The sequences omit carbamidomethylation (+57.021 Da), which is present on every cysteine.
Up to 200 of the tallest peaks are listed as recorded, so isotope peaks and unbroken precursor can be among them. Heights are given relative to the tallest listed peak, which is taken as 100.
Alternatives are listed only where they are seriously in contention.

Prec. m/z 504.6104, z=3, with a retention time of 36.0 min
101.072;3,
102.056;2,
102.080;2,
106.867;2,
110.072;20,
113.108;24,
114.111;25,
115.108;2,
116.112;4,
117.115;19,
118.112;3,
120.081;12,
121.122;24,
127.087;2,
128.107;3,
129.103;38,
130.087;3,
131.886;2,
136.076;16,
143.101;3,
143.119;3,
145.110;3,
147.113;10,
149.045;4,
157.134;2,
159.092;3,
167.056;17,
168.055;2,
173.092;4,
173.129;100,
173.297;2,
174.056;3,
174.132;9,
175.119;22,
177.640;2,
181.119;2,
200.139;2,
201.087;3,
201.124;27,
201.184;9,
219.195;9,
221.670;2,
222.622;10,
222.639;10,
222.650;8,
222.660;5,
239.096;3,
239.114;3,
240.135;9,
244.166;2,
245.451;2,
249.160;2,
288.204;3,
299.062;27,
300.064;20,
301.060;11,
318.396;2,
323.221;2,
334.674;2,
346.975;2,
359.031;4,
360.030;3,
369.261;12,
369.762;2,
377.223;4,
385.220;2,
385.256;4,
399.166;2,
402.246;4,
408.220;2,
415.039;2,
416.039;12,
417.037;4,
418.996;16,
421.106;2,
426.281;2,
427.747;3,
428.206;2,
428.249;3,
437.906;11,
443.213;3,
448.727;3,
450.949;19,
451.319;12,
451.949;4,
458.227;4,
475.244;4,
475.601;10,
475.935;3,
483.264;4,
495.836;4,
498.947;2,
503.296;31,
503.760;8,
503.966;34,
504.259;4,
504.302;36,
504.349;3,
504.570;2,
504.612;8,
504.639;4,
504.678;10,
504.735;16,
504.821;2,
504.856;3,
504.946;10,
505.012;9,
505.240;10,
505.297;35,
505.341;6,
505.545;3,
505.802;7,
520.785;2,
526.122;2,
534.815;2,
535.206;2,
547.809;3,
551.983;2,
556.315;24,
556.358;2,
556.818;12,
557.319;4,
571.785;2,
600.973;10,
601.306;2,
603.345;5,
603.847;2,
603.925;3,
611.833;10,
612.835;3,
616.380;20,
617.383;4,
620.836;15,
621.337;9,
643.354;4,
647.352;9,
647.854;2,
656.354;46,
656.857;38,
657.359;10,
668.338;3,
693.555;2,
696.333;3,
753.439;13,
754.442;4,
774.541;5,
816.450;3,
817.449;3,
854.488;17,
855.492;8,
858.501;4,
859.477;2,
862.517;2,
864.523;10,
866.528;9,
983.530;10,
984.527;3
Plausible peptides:
1. SLAEKETHLTNLR - high
Modifications: none
Elemental formula: C64H110N20O22
Calculated mass: 1510.8104 Da
Bonds covered: 11 of 12
Precursor neutral mass: 1510.809 Da
Annotation: 173.129: a2, 656.354: y11++, 656.857: y11++ 13C, 201.124: b2, 556.315: y9++, 175.119: y1, 110.072: imm(H), 616.380: y5, 854.488: y7, 620.836: y10++, 753.439: y6, 556.818: y9++ 13C, 437.906: y11+++, 611.833: y10-H2O++, 983.530: y8, 657.359: y11++ 13C2, 475.601: y12+++, 621.337: y10++ 13C, 174.132: a2 13C, 647.352: y11-H2O++, 504.612: precursor+++, 855.492: y7 13C, 557.319: y9++ 13C2, 458.227: internal AEKE, 402.246: y3, 377.223: y6++, 617.383: y5 13C, 483.264: y8-H2O++, 754.442: y6 13C, 984.527: y8 13C, 288.204: y2, 448.727: b8++, 428.249: y7++ 13C, 427.747: y7++, 475.935: y12+++ 13C, 102.056: imm(E), 385.220: y3-NH3, 647.854: y11-H2O++ 13C, 244.166: a3

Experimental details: The material is from Homo sapiens. Experimental condition: material: kidney tissue; method: LC-MS/MS, Q Exactive HF. The data were collected using HCD fragmentation.